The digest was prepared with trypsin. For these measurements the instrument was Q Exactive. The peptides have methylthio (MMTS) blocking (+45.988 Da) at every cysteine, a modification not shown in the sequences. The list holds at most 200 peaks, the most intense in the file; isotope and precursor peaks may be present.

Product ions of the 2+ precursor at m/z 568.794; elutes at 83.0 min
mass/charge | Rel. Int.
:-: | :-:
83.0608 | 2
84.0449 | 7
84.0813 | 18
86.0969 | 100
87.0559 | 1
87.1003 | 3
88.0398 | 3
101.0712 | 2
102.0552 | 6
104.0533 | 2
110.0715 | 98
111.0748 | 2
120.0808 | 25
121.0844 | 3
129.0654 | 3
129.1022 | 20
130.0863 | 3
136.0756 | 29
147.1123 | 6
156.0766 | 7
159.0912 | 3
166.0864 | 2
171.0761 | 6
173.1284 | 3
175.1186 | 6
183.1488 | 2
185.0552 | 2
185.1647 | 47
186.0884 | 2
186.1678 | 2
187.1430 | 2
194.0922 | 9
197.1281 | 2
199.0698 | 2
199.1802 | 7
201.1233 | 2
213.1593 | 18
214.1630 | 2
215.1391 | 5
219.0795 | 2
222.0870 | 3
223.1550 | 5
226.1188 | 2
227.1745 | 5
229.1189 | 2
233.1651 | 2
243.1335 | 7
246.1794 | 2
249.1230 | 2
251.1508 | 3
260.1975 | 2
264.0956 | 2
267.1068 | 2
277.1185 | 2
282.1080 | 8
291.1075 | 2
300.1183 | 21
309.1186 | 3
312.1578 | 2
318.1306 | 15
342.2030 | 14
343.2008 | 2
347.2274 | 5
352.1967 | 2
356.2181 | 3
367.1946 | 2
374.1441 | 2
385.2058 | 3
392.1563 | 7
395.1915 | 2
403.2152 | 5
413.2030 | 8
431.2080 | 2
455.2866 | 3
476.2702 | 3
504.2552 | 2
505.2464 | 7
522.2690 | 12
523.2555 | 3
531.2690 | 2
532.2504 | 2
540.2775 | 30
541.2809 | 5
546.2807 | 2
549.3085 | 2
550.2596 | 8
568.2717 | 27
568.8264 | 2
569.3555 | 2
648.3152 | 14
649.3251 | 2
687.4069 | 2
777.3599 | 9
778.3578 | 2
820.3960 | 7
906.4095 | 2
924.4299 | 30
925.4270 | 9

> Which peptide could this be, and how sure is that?
1. VIFEGDESLK | 99%

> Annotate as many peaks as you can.
- 147.1123: y(1)
- 260.1975: y(2)
- 347.2274: y(3)
- 476.2702: y(4)
- 648.3152: y(6)
- 777.3599: y(7)
- 924.4299: y(8)
- 213.1593: b(2)
- 129.1022: y(1)-H2O
- 130.0863: y(1)-NH3
- 906.4095: y(8)-H2O
- 185.1647: a(2)
- 84.0449: imm E-H2O
- 84.0813: imm K-NH3
- 86.0969: imm L/I
- 88.0398: imm D
- 102.0552: imm E
- 120.0808: imm F
- 87.1003: imm L/I M+1
- 121.0844: imm F M+1
- 186.1678: a(2) M+1
- 214.1630: b(2) M+1
- 778.3578: y(7) M+1
- 925.4270: y(8) M+1

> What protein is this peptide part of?
NADPH-dependent diflavin oxidoreductase 1 (TAH18, Q12181), residues 218 to 227.

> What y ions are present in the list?
y1, y2, y3, y4, y6, y7 and y8.

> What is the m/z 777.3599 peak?
m/z 777.3599 represents y(7), namely the last 7 residues (EGDESLK), charge 1+.

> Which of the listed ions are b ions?
b2.